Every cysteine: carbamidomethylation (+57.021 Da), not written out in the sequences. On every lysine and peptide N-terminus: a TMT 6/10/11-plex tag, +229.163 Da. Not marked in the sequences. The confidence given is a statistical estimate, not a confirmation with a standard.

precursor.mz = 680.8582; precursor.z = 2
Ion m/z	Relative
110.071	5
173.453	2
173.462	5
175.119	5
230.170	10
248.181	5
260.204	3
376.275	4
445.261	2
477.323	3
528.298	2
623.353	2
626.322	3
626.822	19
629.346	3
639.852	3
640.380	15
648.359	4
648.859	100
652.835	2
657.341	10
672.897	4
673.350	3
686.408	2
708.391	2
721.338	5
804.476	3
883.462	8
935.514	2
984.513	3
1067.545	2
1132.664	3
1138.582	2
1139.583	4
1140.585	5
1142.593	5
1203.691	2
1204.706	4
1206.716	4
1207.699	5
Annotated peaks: y1 (175.119) | y6 (640.380) | y8 (883.462) | y9 (984.513) | b4 (721.338) | y6-NH3 (623.353) | b3-CH4SO (528.298) | b4-CH4SO (657.341) | prec-CH4SO²⁺ (648.859) | cleaved tag (230.170)
Ranking:
1. M[Oxidation]TNEPPTGLR (0.90)
Modifications: oxidation on M1
Formula: C54[13C]4H98N15[15N]O19S
Calculated monoisotopic mass: 1359.7019 Da
Mass error: -0.1 ppm
Share of listed intensity explained: 58%
Bonds covered: 4 of 9
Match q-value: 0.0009
From protein: Dynein axonemal heavy chain 12 (DNAH12, Q6ZR08)
Species: Homo sapiens
Neutral mass: 1359.702 Da
Residues whose order the peaks leave open: N3-E4, P5-L9

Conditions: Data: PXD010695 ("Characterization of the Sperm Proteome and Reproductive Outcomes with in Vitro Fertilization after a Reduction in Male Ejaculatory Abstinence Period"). This sample is of Homo sapiens origin. Enzyme: trypsin. Instrument: Orbitrap Fusion; fragmentation: HCD.